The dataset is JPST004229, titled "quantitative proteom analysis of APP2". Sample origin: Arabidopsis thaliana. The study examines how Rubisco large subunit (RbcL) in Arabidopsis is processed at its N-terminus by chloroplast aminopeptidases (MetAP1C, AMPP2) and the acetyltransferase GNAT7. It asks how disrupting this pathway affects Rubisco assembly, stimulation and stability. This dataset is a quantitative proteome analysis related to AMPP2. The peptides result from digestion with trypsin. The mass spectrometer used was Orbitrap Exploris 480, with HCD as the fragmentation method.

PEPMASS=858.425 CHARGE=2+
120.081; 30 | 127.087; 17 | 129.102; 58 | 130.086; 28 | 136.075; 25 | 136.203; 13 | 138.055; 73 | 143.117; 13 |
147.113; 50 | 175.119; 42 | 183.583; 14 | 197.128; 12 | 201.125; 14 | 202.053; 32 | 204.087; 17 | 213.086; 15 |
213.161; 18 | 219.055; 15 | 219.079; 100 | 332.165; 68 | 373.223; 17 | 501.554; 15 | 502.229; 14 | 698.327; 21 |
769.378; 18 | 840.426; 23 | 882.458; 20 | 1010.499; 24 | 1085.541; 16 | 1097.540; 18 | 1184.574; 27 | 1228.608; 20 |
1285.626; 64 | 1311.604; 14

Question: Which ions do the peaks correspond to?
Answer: 147.113 = y(1)+ +K, 698.327 = y(6)+, 769.378 = y(7)+ +A, 882.458 = y(8)+ +L, 1010.499 = y(9)+ +Q, 1097.540 = y(10)+ +S, 1184.574 = y(11)+ +S, 1285.626 = y(12)+ +T, 219.079 = b(2)+ +AM(+15.99), 332.165 = b(3)+ +L, 129.102 = y(1)-H2O+, 130.086 = y(1)-NH3+, 201.125 = int(VT), 213.161 = int(LV), 136.075 = immonium Y

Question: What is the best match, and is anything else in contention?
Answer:
1. AM(+15.99)LVTSSQLASYDSVK (prob. 0.90)

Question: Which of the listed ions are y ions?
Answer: y1, y6, y7, y8, y9, y10, y11 and y12.